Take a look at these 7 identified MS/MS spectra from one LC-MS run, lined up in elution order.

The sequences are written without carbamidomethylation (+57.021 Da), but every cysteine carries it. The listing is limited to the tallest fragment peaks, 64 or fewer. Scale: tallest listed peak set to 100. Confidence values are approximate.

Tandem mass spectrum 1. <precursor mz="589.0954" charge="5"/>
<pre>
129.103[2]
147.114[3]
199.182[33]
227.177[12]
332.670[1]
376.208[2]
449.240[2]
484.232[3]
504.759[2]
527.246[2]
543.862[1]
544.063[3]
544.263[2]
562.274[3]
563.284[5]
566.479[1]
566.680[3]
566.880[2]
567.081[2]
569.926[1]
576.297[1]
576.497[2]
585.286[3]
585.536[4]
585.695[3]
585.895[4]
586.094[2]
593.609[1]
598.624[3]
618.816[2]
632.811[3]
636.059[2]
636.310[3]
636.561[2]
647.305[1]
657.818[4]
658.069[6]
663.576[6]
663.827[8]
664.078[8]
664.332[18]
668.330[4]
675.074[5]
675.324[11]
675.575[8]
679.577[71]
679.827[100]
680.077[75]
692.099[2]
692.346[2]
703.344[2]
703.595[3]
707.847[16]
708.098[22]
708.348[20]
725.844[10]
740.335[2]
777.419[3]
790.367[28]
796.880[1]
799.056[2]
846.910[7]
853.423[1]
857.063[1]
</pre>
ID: IISSFKNKEDQYDHLDAADM[Oxidation]TKVEK
Conf.: probable, 90%
Next best: none found
Fragment ions: 147.114 [y1], 376.208 [y6++], 504.759 [y9++], 562.274 [y10++], 618.816 [y11++], 543.862 [y23^5], 566.479 [y24^5], 227.177 [b2], 853.423 [b14++], 129.103 [y1-H2O], 199.182 [a2], 576.297 [precursor-CH4SO^5], 585.695 [precursor-NH3^5], 544.063 [y23^5 isotope], 544.263 [y23^5 2nd isotope], 566.680 [y24^5 isotope], 566.880 [y24^5 2nd isotope], 567.081 [y24^5 3rd isotope], 576.497 [precursor-CH4SO^5 isotope], 585.895 [precursor-NH3^5 isotope], 586.094 [precursor-NH3^5 2nd isotope]

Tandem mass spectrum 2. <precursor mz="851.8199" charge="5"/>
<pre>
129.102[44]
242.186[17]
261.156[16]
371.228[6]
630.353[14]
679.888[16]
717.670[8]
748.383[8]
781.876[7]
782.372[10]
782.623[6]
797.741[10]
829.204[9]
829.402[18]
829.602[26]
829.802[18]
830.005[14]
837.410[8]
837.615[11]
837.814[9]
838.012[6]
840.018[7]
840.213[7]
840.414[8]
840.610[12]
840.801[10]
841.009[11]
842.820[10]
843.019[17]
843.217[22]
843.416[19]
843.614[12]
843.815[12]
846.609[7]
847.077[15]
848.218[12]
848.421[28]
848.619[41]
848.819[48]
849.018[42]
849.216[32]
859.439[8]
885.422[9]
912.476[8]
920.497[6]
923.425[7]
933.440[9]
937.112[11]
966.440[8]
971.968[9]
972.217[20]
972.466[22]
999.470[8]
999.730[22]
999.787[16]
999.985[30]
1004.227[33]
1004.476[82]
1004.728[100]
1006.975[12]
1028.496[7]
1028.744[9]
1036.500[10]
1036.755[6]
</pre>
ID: IKEFQEKIDKVEDDIFQHFCEEIGVENIREFENK
Conf.: probable, 90%
Next best: none found
Fragment ions: 261.156 [y2], 933.440 [y15++], 1006.975 [y16++], 923.425 [y22+++], 966.440 [y23+++], 999.470 [y24+++], 829.204 [y33^5], 242.186 [b2], 371.228 [b3], 630.353 [b10++], 679.888 [b11++], 859.439 [b14++], 748.383 [b18+++], 129.102 [y1-H2O], 848.218 [precursor-H2O^5], 848.421 [precursor-NH3^5], 829.402 [y33^5 isotope], 829.602 [y33^5 2nd isotope], 829.802 [y33^5 3rd isotope], 848.619 [precursor-NH3^5 isotope], 848.819 [precursor-NH3^5 2nd isotope], 849.018 [precursor-NH3^5 3rd isotope]

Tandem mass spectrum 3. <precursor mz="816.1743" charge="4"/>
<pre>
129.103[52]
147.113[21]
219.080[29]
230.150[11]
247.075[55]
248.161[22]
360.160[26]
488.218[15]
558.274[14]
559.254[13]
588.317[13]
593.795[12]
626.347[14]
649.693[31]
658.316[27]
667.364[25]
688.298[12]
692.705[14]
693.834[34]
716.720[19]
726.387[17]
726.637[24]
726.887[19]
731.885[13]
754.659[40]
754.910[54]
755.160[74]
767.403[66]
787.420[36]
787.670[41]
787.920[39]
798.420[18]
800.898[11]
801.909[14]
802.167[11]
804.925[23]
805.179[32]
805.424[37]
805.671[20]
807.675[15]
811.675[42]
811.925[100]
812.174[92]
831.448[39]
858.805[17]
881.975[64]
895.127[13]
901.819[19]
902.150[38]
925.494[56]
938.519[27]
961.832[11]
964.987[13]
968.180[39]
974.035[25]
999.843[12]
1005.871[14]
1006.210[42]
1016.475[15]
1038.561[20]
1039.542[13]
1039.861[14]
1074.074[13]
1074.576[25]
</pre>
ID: DMLQAEKAEVAEALTKAEAGRVELELSMTK
Conf.: secure, 99%
Next best: none found
Fragment ions: 147.113 [y1], 248.161 [y2], 667.364 [y12++], 731.885 [y13++], 767.403 [y14++], 831.448 [y15++], 881.975 [y16++], 588.317 [y16+++], 938.519 [y17++], 974.035 [y18++], 649.693 [y18+++], 1038.561 [y19++], 692.705 [y19+++], 1074.074 [y20++], 858.805 [y24+++], 901.819 [y25+++], 925.494 [y26+++], 968.180 [y27+++], 726.387 [y27++++], 1005.871 [y28+++], 754.659 [y28++++], 787.420 [y29++++], 247.075 [b2], 360.160 [b3], 488.218 [b4], 559.254 [b5], 688.298 [b6], 1016.475 [b9], 558.274 [b10++], 593.795 [b11++], 658.316 [b12++], 693.834 [b13++], 800.898 [b15++], 964.987 [b18++], 895.127 [b25+++], 961.832 [b27+++], 129.103 [y1-H2O], 230.150 [y2-H2O], 219.080 [a2], 811.675 [precursor-H2O++++], 811.925 [precursor-NH3++++], 726.637 [y27++++ isotope], 726.887 [y27++++ 2nd isotope], 754.910 [y28++++ isotope], 755.160 [y28++++ 2nd isotope], 787.670 [y29++++ isotope], 787.920 [y29++++ 2nd isotope], 812.174 [precursor-NH3++++ isotope], 902.150 [y25+++ isotope], 1006.210 [y28+++ isotope], 1074.576 [y20++ isotope]

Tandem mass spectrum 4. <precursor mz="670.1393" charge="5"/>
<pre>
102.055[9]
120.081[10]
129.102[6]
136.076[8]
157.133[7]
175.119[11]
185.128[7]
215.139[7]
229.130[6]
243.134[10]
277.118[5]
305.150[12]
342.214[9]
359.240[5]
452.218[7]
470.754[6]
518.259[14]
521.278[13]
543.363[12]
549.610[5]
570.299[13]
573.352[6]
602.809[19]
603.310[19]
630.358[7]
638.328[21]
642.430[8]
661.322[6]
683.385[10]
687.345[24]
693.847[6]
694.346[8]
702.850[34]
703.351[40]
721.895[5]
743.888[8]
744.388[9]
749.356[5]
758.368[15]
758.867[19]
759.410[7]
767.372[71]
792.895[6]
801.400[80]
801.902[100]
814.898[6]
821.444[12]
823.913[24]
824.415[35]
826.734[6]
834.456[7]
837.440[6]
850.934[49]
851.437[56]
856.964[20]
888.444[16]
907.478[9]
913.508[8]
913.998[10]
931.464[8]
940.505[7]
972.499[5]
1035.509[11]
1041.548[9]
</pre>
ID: VRNAEIGNKDFELDVLEEAYTTEHWLVR
Conf.: secure, 99%
Next best: none found
Fragment ions: 175.119 [y1], 573.352 [y4], 940.505 [y7], 470.754 [y7++], 1041.548 [y8], 521.278 [y8++], 602.809 [y9++], 638.328 [y10++], 702.850 [y11++], 767.372 [y12++], 823.913 [y13++], 549.610 [y13+++], 570.299 [b5], 683.385 [b6], 687.345 [b12++], 743.888 [b13++], 801.400 [b14++], 850.934 [b15++], 907.478 [b16++], 821.444 [y6-H2O], 693.847 [y11-H2O++], 758.368 [y12-H2O++], 120.081 [b2-NH3++], 792.895 [b14-NH3++], 215.139 [int(EI-CO)], 243.134 [int(EI)], 277.118 [int(FE)], 102.055 [immonium E], 136.076 [immonium Y], 603.310 [y9++ isotope], 694.346 [y11-H2O++ isotope], 703.351 [y11++ isotope], 744.388 [b13++ isotope], 758.867 [y12-H2O++ isotope], 801.902 [b14++ isotope], 824.415 [y13++ isotope], 851.437 [b15++ isotope]

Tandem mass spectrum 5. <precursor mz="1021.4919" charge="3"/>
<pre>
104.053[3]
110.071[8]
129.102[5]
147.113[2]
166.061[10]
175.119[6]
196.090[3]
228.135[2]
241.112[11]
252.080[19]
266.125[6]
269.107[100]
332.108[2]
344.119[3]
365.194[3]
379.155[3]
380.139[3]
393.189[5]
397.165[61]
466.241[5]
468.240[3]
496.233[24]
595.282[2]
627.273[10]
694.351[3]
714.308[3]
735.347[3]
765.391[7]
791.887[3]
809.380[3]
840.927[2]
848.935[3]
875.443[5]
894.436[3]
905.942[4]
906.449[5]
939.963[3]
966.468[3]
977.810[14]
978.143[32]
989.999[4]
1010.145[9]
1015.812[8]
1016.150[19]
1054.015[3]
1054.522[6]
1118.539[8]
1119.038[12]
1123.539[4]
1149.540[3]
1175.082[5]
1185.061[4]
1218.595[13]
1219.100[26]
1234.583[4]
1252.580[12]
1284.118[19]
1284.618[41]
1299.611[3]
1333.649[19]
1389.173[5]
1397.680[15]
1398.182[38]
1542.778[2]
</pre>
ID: MHQVMSIEEVERILDETQEAVEYQR
Conf.: secure, 99%
Next best: none found
Fragment ions: 175.119 [y1], 466.241 [y3], 595.282 [y4], 694.351 [y5], 765.391 [y6], 894.436 [y7], 1123.539 [y9], 1252.580 [y10], 875.443 [y14++], 939.963 [y15++], 1054.015 [y17++], 1118.539 [y18++], 1175.082 [y19++], 1218.595 [y20++], 1284.118 [y21++], 1333.649 [y22++], 1397.680 [y23++], 977.810 [y24+++], 269.107 [b2], 397.165 [b3], 496.233 [b4], 627.273 [b5], 714.308 [b6], 735.347 [b12++], 791.887 [b13++], 905.942 [b15++], 1149.540 [b19++], 1185.061 [b20++], 1234.583 [b21++], 1389.173 [y23-NH3++], 379.155 [b3-H2O], 380.139 [b3-NH3], 809.380 [b7-H2O], 241.112 [a2], 468.240 [a4], 1015.812 [precursor-NH3+++], 228.135 [int(QV)], 266.125 [int(HQ)], 365.194 [int(HQV)], 104.053 [immonium M], 110.071 [immonium H], 906.449 [b15++ isotope], 978.143 [y24+++ isotope], 1016.150 [precursor-NH3+++ isotope], 1054.522 [y17++ isotope], 1119.038 [y18++ isotope], 1219.100 [y20++ isotope], 1284.618 [y21++ isotope], 1398.182 [y23++ isotope]

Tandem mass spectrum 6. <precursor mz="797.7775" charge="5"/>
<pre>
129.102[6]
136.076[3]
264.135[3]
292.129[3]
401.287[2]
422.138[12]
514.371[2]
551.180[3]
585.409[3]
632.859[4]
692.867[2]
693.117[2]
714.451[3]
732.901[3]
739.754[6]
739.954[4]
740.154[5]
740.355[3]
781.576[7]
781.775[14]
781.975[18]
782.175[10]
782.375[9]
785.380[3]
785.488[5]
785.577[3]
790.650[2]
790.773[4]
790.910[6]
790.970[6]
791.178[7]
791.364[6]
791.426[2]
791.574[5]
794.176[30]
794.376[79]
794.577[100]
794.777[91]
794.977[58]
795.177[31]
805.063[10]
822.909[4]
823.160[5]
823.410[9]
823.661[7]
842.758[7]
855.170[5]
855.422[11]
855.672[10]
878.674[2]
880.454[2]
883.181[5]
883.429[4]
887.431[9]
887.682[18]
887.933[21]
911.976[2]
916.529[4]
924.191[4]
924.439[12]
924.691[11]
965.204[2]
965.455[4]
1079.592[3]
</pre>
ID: QYM[Oxidation]EEENYDKIISECSKEIDAEGKYMAEALLLR
Conf.: probable, 90%
Next best: none found
Fragment ions: 401.287 [y3], 514.371 [y4], 585.409 [y5], 714.451 [y6], 785.488 [y7], 916.529 [y8], 1079.592 [y9], 632.859 [y11++], 732.901 [y13++], 805.063 [y21+++], 842.758 [y22+++], 880.454 [y23+++], 292.129 [b2], 422.138 [b3-NH3], 551.180 [b4-NH3], 264.135 [a2], 794.176 [precursor-H2O^5], 794.376 [precursor-NH3^5], 136.076 [immonium Y], 794.577 [precursor-NH3^5 isotope], 794.777 [precursor-NH3^5 2nd isotope], 794.977 [precursor-NH3^5 3rd isotope]

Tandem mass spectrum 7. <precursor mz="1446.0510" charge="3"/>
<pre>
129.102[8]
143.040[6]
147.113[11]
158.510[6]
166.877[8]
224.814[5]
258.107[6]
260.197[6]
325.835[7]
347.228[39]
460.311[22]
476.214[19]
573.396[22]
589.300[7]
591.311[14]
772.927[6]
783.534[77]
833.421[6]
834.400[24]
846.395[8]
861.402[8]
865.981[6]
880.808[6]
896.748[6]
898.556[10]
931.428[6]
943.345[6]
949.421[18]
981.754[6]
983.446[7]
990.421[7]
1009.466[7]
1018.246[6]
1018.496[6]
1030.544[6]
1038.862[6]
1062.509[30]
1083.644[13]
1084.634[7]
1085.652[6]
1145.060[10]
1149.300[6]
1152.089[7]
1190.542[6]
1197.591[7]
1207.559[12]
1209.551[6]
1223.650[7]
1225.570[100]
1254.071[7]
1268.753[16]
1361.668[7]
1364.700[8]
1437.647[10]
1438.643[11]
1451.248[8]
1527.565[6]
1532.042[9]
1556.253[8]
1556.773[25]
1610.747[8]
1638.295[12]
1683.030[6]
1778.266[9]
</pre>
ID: KSDLFQDDLYPDTAGPEAALEAEEWFEGKNADPILISLK
Conf.: probable, 90%
Next best: none found
Fragment ions: 147.113 [y1], 260.197 [y2], 347.228 [y3], 460.311 [y4], 573.396 [y5], 783.534 [y7], 898.556 [y8], 1083.644 [y10], 1268.753 [y12], 772.927 [y14++], 865.981 [y15++], 1030.544 [y18++], 1556.253 [y29++], 591.311 [b5], 834.400 [b7], 949.421 [b8], 1062.509 [b9], 1225.570 [b10], 1437.647 [b12], 129.102 [y1-H2O], 931.428 [b8-H2O], 1207.559 [b10-H2O], 1009.466 [b19-NH3++], 1438.643 [b12 isotope]

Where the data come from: The biological material was derived from Homo sapiens. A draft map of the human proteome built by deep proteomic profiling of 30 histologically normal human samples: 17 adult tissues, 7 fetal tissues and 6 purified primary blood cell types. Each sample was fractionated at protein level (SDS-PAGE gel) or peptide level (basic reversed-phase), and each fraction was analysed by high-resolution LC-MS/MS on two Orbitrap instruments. Sample details: clinical group: histologically normal; time: fetal; material: ovary; extract: basic reversed-phase peptide fractionation; method: basic reversed-phase fractionation, LTQ Orbitrap Velos; fraction: 25. The sample was digested using trypsin. Fragmentation technique: HCD.